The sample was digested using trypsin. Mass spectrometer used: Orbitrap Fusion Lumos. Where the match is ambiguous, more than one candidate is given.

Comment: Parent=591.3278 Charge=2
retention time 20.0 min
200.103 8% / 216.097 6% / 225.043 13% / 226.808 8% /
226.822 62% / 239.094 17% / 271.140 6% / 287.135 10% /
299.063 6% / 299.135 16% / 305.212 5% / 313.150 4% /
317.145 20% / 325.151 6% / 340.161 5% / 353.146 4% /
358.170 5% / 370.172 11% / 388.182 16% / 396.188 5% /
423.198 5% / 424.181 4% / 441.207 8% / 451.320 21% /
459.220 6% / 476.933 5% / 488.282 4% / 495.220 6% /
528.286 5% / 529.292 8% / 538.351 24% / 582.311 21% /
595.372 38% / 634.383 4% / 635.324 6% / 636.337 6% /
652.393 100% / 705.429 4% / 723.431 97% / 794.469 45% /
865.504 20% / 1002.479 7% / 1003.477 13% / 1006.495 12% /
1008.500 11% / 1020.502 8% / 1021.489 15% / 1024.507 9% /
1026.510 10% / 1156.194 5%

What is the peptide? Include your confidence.
TSQAAAGGSK(tmtpro) (very high)

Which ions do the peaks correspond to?
int QA	200.103
int SQ	216.097
int QAA	271.140
int SQA	287.135
b3-H2O	299.135
intact tag	305.212
b3	317.145
int SQAA	358.170
b4-H2O	370.172
b4	388.182
b5-H2O	441.207
y1	451.320
b5	459.220
y8-H2O++	488.282
y2	538.351
y3	595.372
y4-H2O	634.383
y4	652.393
y5	723.431
y6	794.469
y7	865.504

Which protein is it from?
Putative K(+)-stimulated pyrophosphate-energized sodium pump (ppa, Q6MMC1), residues 108 to 117.